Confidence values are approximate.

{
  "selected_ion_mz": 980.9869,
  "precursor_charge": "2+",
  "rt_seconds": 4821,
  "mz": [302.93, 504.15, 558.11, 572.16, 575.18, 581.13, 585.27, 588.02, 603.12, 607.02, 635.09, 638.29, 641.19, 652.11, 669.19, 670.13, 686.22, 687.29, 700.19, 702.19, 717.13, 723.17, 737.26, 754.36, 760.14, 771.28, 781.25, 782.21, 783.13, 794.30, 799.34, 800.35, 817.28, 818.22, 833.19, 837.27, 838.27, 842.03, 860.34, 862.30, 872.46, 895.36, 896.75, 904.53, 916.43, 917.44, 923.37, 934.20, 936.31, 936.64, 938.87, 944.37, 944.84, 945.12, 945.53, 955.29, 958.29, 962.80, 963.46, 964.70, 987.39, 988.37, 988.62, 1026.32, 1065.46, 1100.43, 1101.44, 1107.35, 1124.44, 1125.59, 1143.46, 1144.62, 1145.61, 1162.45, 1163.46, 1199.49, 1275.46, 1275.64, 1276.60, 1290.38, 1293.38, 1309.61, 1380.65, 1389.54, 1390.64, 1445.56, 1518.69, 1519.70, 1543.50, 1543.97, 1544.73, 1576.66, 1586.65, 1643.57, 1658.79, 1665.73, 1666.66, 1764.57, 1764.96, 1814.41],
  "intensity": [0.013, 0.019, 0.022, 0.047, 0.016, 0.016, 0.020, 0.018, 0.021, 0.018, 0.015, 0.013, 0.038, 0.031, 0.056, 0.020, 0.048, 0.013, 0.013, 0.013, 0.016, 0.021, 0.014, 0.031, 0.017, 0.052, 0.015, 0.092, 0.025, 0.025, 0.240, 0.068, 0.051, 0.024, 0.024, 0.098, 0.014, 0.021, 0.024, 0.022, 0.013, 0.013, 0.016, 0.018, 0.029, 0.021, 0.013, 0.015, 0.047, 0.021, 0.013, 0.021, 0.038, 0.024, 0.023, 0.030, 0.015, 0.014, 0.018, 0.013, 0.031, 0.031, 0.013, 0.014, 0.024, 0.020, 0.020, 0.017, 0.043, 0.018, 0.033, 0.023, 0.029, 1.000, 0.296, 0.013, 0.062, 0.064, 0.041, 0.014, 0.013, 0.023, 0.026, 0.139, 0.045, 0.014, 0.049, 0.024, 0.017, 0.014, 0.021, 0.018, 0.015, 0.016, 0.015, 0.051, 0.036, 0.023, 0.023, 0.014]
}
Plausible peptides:
- PVVFENLPEVNAAYDAGR, 99%
Modified residues: none
Elemental formula: C88H133N23O28
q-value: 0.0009
Specificity: one end was not made by the enzyme
Order not shown by the fragments: P1-V3, Y14-R18
Annotation: 581.13 y5; 652.11 y6; 723.17 y7; 837.27 y8; 936.31 y9; 1065.46 y10; 1162.45 y11; 1275.64 y12; 1389.54 y13; 1518.69 y14; 1665.73 y15; 833.19 y15++; 572.16 b5; 686.22 b6; 799.34 b7; 1124.44 b10; 1309.61 b12; 1380.65 b13; 669.19 b6-NH3; 782.21 b7-NH3; 771.28 a7; 670.13 b6-NH3 isotope; 687.29 b6 isotope; 783.13 b7-NH3 isotope; 800.35 b7 isotope; 838.27 y8 isotope; 1125.59 b10 isotope; 1163.46 y11 isotope; 1276.60 y12 isotope; 1390.64 y13 isotope; 1519.70 y14 isotope; 1666.66 y15 isotope

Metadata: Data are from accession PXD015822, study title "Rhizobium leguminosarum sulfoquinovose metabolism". The sample material stems from Rhizobium cf. leguminosarum. Recorded for this sample: material: whole cell lysate; treatment: sulfoquinovose. Digestion of the proteins employed trypsin. Acquisition: CID on LTQ Orbitrap Elite. MS2 resolution: low (0.5 m/z tolerance).